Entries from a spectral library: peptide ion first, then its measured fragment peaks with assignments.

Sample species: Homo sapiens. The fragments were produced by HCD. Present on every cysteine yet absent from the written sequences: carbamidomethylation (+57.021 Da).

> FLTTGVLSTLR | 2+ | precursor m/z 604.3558
110.072	36
120.081	1000 immonium F
129.102	94 int GV-CO
130.086	59
131.118	21
136.076	32
142.123	13
143.118	24
147.113	31
157.097	38 int GV
158.093	23 y1-NH3+
159.077	14 int TG
159.092	20
166.087	13
175.108	53 int TT-CO
175.119	178 y1+
183.149	14
185.092	66 int TT-H2O
185.165	15
187.144	37 int LT-CO
197.129	23 int LT-H2O
198.088	17
199.181	16
203.103	31 int TT
215.139	68 int LT
224.104	15
226.119	15
233.165	654 a2+
240.134	15 int TGV-H2O
242.114	64 int TTG-H2O
242.151	15
258.145	30 int TGV
260.124	28 int TTG
261.160	187 b2+
270.182	20 int GVL
271.177	40 y2-NH3+
284.160	31
288.203	32 y2+
331.198	27
344.197	47 b3-H2O+
354.215	14
359.193	30 int TTGV
362.208	33 b3+
372.225	26 y3-NH3+
389.251	29 y3+
454.264	13
459.257	31 y4-NH3+
476.283	126 y4+
572.341	19 y5-NH3+
589.367	243 y5+
688.437	98 y6+
727.444	18 y7-H2O+
745.458	349 y7+
802.479	22
828.498	21 y8-H2O+
846.507	283 y8+
903.529	69
911.532	34
929.543	36 y9-H2O+
947.554	551 y9+
957.539	37
964.589	20
1042.633	13 y10-H2O+
1060.639	38 y10+
Posterior probability: 99%

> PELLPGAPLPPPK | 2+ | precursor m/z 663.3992
120.082	101
129.104	68 y1-H2O+
136.077	80
144.067	24
147.114	28 y1+
172.117	28
175.121	64
189.089	44
197.130	32
199.073	54
199.110	158 a2+
215.141	24 int EL-CO
217.084	36
217.139	74
226.121	58 int PGA
227.105	582 b2+
233.166	33
243.136	24 int EL
244.168	70 y2+
256.095	131
261.161	28
274.106	94
276.136	42
317.149	26
323.174	40 int PGAP
340.190	882 b3+
341.223	100 y3+
345.143	104
375.239	31
376.153	29
408.263	29
425.280	161 a4+
436.259	71 int PGAPL
437.268	70 y9++
438.275	617 y4+
453.275	131 b4+
492.213	42
506.258	43
522.261	29
526.286	89
533.314	67 int PGAPLP
607.310	176
629.806	27
648.414	85 y6+
671.290	29
678.386	28 b7+
703.340	54
720.395	253
753.352	24
776.477	46 y8+
784.856	31
788.459	26
790.372	28
828.427	25
833.481	190
873.528	1000 y9+
888.528	30 b9+
951.426	30
952.463	62
980.551	203
986.612	107 y10+
1099.699	77 y11+
1108.601	60
1109.623	36
Posterior probability: 99%

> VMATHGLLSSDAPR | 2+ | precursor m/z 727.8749
120.081	140
128.107	107
129.102	250
130.086	85
136.076	147
147.113	153
156.077	101
158.092	84 y1-NH3+
169.097	79 int AP
175.119	896 y1+
186.087	100
195.088	152 int HG
199.181	156 int LL-CO
203.121	346 a2+
227.175	147 int LL
231.117	277 b2+
239.113	101 int TH
255.145	154 y2-NH3+
259.140	76
271.177	141
272.172	142 y2+
288.203	78
302.153	125 b3+
304.133	84 int MAT
326.135	327
332.160	129
335.135	70
343.209	698 y3+
350.171	84
362.181	92
385.266	76
397.209	103
401.287	126
402.291	139
423.224	94
439.219	118
440.222	225 y4-H2O+
479.296	82
512.265	109
526.776	349 y10++
535.291	77
545.267	120 y5+
570.303	290
577.303	102 y11++
581.327	72
597.283	123 b6+
614.353	92
628.312	81
632.302	228 y6+
678.341	130 y13++
684.344	211
685.329	390
705.823	165
709.420	89
710.365	176 b7+
711.311	151
745.383	285 y7+
858.465	281 y8+
865.444	85
915.488	1000 y9+
1052.550	289 y10+
1153.598	131 y11+
1224.641	140 y12+
1229.631	87
Posterior probability: 99%

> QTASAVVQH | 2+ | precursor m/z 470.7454
100.076	50
100.113	51
101.071	195 a1+
102.055	33
110.071	748 immonium H
113.071	34
116.071	106
120.081	209
129.102	45
130.086	51
131.082	138 int AS-CO
140.070	195
141.065	47 int AS-H2O
145.097	37 int TA-CO
146.081	89
147.112	34
152.082	44
155.092	30
156.077	1000 y1+
159.076	96 int AS
167.081	48
171.112	44 int AV
173.092	31 int TA
180.076	100
184.108	157
185.092	223
195.076	36
202.117	35 a2+
212.103	214 b2-H2O+
213.087	49 b2-NH3+
228.134	42 int VQ
230.113	47 b2+
238.118	128
248.112	46
249.097	120
258.145	48 int SAV
266.125	188 y2-H2O+
267.108	343 y2-NH3+
283.139	34 b3-H2O+
284.137	169 y2+
309.119	32
318.197	119
329.182	40 int ASAV
353.146	202
383.203	262 y3+
383.246	35
414.180	29
423.197	41
424.183	96
441.208	189 b5-H2O+
449.189	35
452.733	46
461.738	109 precursor-H2O++
482.271	164 y4+
540.276	277 b6-H2O+
553.309	153 y5+
596.257	98
639.346	145 b7-H2O+
640.342	213 y6+
708.307	33
711.376	109 y7+
724.318	47
760.119	28
767.405	40 b8-H2O+
Posterior probability: 99%

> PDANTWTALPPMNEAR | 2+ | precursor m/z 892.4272
120.081	60
129.103	45
136.076	55
147.113	52
175.119	110 y1+
185.165	49
213.087	46 b2+
213.160	58
215.140	99
235.108	43
243.134	52
246.156	35 y2+
246.181	41
272.172	225
284.124	54 b3+
303.214	107
312.157	84
330.166	48
386.215	122
398.168	104 b4+
459.224	67
471.291	47
481.205	73 b5-H2O+
482.192	34 b5-NH3+
499.215	47 b5+
529.312	93
547.247	35
617.827	38
643.355	62
653.843	33
657.300	55 a6+
685.294	36 b6+
704.328	39
717.335	47 y6+
730.386	157
747.364	47
770.399	57
770.895	113
786.889	60
797.361	55 y7-NH3+
814.388	1000 y7+
839.369	62 b8-H2O+
843.469	167
857.374	40 b8+
874.440	50
882.449	36
882.964	58
883.450	61
927.475	129 y8+
942.541	116
952.454	39 b9-H2O+
954.431	60
970.464	39 b9+
998.511	167 y9+
1071.580	133
1099.558	244 y10+
1234.646	178
1285.642	115 y11+
1305.683	91
1386.680	39 y12+
1425.675	40
1539.763	48
1540.779	72
1638.806	36
Posterior probability: 99%

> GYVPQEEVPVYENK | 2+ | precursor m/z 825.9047
115.087	57
129.102	59 y1-H2O+
130.087	19 y1-NH3+
136.076	92 immonium Y
147.113	35 y1+
169.133	34 int VP-CO
193.097	280 a2+
197.128	39 int VP
198.124	80 int PQ-CO
209.093	22
221.092	346 b2+
226.118	397 int PQ
244.129	30 y2-NH3+
261.156	159 y2+
275.140	35
293.113	24 int YE
320.160	62 b3+
337.151	21 int PQE-H2O
355.161	234 int PQE
358.161	27 int EEV
360.192	27 int YVP
370.124	32
372.188	56 y3-H2O+
387.151	19 int QEE
390.199	74 y3+
454.231	20 int VPQE
466.197	24
467.182	23
469.195	18
484.204	199 int PQEE
489.234	76 int PVYE
553.262	172 y4+
555.276	72
565.261	28
566.249	41
583.272	266 int PQEEV
603.274	36 int PVYEN
604.262	30
608.796	89 y10-H2O++
617.801	36 y10++
648.806	18
649.308	21
652.329	23 y5+
657.325	33 y11-H2O++
657.815	176 y11-NH3++
666.328	1000 y11++
680.330	27
682.343	20
715.862	72 y12++
731.373	32 y6-H2O+
732.357	60 y6-NH3+
749.382	887 y6+
779.391	61
848.451	146 y7+
942.451	37
959.489	26 y8-H2O+
977.491	156 y8+
1071.502	42
1088.519	32 y9-H2O+
1106.535	360 y9+
1217.565	58 y10-NH3+
1234.590	67 y10+
1314.614	20 y11-NH3+
1331.648	362 y11+
Posterior probability: 99%